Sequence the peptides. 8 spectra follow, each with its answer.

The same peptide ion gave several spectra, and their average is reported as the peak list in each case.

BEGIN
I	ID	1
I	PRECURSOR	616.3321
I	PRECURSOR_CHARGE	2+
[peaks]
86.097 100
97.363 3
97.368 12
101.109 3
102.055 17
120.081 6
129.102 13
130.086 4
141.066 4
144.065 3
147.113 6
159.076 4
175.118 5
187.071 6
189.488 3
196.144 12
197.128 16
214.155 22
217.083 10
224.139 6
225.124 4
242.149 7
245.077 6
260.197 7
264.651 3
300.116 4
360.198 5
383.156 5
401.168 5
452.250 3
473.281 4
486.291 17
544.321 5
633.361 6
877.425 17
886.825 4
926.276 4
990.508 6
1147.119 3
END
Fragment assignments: 86.097 imm(L/I), 101.109 imm(K), 102.055 imm(E), 120.081 imm(F), 129.102 y1-H2O, 130.086 y1-NH3, 147.113 y1, 214.155 a2, 217.083 N(+0.98)E-CO internal, 224.139 b2-H2O, 225.124 b2-NH3, 242.149 b2, 245.077 N(+0.98)E internal, 260.197 y2, 452.250 b4-H2O, 486.291 y4, 633.361 y5, 877.425 y7, 990.508 y8
Leading candidate: QLLN(+0.98)EFPELK
P(correct): 0.99
Order not fixed by the main ion series: Q1-L2, N4-E5, P7-E8

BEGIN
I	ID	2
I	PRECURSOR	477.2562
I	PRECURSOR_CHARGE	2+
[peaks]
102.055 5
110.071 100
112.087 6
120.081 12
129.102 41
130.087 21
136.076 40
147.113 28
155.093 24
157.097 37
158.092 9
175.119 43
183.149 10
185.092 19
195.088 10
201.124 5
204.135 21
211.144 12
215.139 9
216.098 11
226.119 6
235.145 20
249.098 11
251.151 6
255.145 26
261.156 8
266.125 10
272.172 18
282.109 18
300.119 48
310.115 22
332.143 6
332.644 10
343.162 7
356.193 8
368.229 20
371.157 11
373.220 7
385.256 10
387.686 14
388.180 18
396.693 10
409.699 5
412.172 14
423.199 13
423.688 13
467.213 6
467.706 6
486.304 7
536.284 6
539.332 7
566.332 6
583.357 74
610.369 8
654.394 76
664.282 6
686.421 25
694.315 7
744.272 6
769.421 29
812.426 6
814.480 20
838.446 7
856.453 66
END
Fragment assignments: 112.087 imm(R-NH3), 157.097 a2, 158.092 y1-NH3, 175.119 y1, 183.149 PL-CO internal, 185.092 b2, 211.144 PL internal, 215.139 LT internal, 235.145 y4-NH3^2, 255.145 y2-NH3, 272.172 y2, 282.109 b3-H2O, 300.119 b3, 343.162 a4, 356.193 y3-NH3, 371.157 b4, 373.220 y3, 486.304 y4, 566.332 y5-NH3, 583.357 y5, 654.394 y6, 769.421 y7, 838.446 y8-H2O, 856.453 y8
Leading candidate: PSDAPLTPR
P(correct): 0.99
Order not fixed by the main ion series: none

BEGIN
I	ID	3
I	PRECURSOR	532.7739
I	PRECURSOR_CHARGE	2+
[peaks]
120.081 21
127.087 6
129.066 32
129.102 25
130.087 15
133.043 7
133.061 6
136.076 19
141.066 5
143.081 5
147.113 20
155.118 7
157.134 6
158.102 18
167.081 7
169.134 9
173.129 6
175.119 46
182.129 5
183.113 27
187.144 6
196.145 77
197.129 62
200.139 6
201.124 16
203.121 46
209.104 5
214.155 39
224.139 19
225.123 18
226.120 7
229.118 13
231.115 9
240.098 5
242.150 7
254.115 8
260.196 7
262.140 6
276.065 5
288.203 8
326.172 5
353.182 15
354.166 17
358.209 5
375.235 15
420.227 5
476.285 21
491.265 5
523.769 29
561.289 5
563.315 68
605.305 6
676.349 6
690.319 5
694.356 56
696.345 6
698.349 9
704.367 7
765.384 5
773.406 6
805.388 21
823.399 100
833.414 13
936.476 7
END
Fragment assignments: 173.129 SL-CO internal, 175.119 y1, 183.113 SL-H2O internal, 201.124 SL internal, 214.155 a2, 224.139 b2-H2O, 225.123 b2-NH3, 242.150 b2, 288.203 y2, 353.182 b3-H2O, 354.166 b3-NH3, 358.209 y3-NH3, 375.235 y3, 476.285 y4, 523.769 prec-H2O^2, 563.315 y5, 676.349 y6-H2O, 690.319 b6, 694.356 y6, 805.388 y7-H2O, 823.399 y7, 936.476 y8
Leading candidate: QIEMSTSLR
P(correct): 0.99
Order not fixed by the main ion series: none

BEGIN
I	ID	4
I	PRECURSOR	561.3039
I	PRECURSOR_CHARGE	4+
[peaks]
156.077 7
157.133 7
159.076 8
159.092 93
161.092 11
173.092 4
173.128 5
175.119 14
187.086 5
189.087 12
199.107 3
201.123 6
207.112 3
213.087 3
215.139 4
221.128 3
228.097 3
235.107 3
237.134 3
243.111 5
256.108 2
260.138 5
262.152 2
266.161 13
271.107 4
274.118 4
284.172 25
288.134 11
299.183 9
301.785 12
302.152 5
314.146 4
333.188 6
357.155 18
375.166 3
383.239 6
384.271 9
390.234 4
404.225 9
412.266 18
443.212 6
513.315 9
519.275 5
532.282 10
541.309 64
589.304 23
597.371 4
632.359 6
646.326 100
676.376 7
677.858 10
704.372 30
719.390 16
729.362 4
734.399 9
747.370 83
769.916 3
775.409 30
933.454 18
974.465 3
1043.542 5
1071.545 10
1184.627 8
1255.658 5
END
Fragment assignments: 262.152 b5-H2O^2, 266.161 y2-H2O, 284.172 y2, 299.183 b3, 383.239 y3, 384.271 a4, 412.266 b4, 513.315 a5, 541.309 b5, 597.371 y5, 676.376 a6, 677.858 y12^2, 704.372 b6, 734.399 y13^2, 769.916 y14^2, 775.409 b7, 1043.542 y19^2
Leading candidate: RAAIEYAIANDRDSVTLVHK
P(correct): 0.99
Order not fixed by the main ion series: A9-V15, T16-L17, H19-K20

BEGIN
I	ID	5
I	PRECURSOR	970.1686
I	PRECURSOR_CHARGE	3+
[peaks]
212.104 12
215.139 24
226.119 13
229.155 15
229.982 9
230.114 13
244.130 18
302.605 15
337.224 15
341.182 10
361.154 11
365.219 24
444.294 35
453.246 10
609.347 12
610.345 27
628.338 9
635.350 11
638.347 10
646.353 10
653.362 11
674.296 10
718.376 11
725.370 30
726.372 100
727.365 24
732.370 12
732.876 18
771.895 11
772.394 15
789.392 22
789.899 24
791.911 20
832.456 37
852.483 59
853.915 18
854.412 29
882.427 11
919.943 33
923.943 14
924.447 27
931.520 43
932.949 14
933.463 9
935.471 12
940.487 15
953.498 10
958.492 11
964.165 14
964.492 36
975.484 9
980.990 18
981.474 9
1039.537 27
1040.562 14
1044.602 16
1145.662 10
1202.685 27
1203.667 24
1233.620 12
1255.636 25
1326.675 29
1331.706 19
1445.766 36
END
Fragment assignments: 215.139 TI internal, 444.294 y4, 628.338 b11^2, 646.353 y6, 732.370 b13^2, 732.876 b13^2+i, 789.392 b14^2, 789.899 b14^2+i, 791.911 y15^2, 832.456 y8, 853.915 b15^2, 854.412 b15^2+i, 882.427 b16^2, 923.943 b17-H2O^2, 924.447 b17-NH3^2, 931.520 y9, 932.949 b17^2, 933.463 b17^2+i, 935.471 y18^2, 940.487 b8, 964.165 prec-H2O^3, 964.492 prec-NH3^3, 980.990 b18-NH3^2, 1044.602 y10, 1145.662 y11, 1202.685 y12, 1255.636 b11, 1326.675 b12, 1331.706 y13, 1445.766 y14
Leading candidate: Q(-17.03)RIAQFNVVSEAHNEGTIVSVSDGVIR
P(correct): 0.99
Order not fixed by the main ion series: Q1-V8, S10-E11, S20-V21, S22-D23, G24-R27

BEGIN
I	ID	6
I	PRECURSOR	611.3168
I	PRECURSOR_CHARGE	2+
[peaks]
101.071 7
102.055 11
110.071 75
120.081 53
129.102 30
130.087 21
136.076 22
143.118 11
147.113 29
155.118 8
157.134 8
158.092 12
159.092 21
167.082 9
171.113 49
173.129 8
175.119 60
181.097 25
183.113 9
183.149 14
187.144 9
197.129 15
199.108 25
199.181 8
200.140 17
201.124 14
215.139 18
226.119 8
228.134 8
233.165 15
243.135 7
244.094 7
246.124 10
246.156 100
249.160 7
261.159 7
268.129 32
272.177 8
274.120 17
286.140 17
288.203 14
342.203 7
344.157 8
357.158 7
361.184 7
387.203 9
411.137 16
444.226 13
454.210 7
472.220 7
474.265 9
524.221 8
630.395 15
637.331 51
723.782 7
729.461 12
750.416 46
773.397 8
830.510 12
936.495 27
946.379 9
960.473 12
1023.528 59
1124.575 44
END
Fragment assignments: 136.076 imm(Y), 158.092 y1-NH3, 159.092 imm(W), 171.113 a2, 175.119 y1, 181.097 b2-H2O, 199.108 b2, 246.124 SW-CO internal, 246.156 y2, 268.129 b3-H2O, 274.120 SW internal, 286.140 b3, 344.157 y3-NH3, 361.184 y3, 387.203 SWI internal, 444.226 a4, 454.210 b4-H2O, 472.220 b4, 474.265 y4, 637.331 y5, 750.416 y6, 936.495 y7, 1023.528 y8, 1124.575 y9
Leading candidate: PTSWIYIDAR
P(correct): 0.99
Order not fixed by the main ion series: none

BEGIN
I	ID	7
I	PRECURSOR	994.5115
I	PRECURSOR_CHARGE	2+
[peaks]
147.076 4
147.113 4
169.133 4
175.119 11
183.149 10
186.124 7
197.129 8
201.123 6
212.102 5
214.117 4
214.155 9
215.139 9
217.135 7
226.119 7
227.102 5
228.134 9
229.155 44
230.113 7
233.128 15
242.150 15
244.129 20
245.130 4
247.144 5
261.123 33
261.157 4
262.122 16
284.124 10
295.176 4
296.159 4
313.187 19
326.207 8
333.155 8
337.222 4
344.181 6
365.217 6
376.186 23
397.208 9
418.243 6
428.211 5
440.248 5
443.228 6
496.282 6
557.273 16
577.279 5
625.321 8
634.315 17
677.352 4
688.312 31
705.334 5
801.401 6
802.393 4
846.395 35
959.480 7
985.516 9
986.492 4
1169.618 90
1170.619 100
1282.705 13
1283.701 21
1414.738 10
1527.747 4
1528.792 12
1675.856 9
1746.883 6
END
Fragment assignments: 175.119 y1, 214.155 a2, 217.135 ML-CO internal, 226.119 GSV-H2O internal, 242.150 b2, 244.129 GSV internal, 245.130 ML internal, 295.176 b3-H2O, 296.159 b3-NH3, 313.187 b3, 418.243 y4, 443.228 b4-NH3, 557.273 b5-H2O, 634.315 y6, 688.312 b6-H2O, 801.401 b7-H2O, 802.393 b7-NH3, 846.395 y8, 959.480 y9, 985.516 prec-H2O^2, 1169.618 y11, 1170.619 y11+i, 1282.705 y12, 1675.856 y15, 1746.883 y16
Leading candidate: QLAFN(+0.98)MLPLLPDSEGSVR
P(correct): 0.99
Order not fixed by the main ion series: Q1-L2, F4-M6, P8-L9, P11-D12, S13-E14, G15-V17

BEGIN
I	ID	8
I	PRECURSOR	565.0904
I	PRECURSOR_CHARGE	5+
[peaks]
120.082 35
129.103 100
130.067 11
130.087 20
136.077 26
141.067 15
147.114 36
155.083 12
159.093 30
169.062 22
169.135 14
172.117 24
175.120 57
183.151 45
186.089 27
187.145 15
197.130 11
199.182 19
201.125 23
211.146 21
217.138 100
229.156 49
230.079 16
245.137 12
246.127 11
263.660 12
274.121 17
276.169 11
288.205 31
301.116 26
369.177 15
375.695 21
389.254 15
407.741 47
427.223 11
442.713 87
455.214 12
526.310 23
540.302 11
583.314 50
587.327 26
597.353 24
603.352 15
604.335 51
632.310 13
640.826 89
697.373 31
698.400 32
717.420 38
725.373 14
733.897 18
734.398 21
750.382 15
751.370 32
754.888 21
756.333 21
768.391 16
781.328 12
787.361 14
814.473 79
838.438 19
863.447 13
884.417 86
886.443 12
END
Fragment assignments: 159.093 imm(W), 169.062 b2-NH3, 175.120 y1, 186.089 b2, 263.660 y4^2, 276.169 y2, 389.254 y3, 526.310 y4, 597.353 y5, 698.400 y6
Leading candidate: QGGASWLGEKETHTLSVDNLTAHITR
P(correct): 0.90
Order not fixed by the main ion series: Q1-G2, G3-L20

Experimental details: Biological source: Escherichia coli. Fragmentation method: HCD.